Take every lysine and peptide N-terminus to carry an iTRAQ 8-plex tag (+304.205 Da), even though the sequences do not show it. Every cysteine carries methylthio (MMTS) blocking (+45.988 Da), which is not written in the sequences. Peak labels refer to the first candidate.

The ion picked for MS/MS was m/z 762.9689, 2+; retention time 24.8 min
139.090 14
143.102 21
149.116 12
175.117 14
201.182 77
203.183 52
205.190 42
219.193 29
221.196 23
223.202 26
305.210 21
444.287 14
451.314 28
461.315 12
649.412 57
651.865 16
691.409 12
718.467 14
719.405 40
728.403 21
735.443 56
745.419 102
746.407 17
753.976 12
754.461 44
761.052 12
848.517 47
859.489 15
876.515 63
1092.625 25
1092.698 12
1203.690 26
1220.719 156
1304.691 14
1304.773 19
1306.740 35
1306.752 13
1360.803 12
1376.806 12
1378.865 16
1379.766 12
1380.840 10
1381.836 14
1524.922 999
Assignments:
- y1, 451.314
- y3, 649.412
- b1, 461.315
- b5, 876.515
- b4-18, 745.419
- b4-17, 746.407
- b5-17, 859.489
- precursor-18^2, 753.976
- precursor-17^2, 754.461
- precursor, 1524.922
- whole tag, 305.210
Proposed peptide: RNSTIPTK, probable, 85%
Matched intensity: 60% | Cleavages seen: 3 of 7 | Residues whose order the peaks leave open: N2-I5, P6-T7

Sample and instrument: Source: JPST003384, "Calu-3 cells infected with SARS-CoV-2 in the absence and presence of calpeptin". Material from Homo sapiens was analysed. Experimental condition: strain: Calu-3; material: cells. The protein sample was treated with trypsin for digestion. MS instrument: TripleTOF 5600.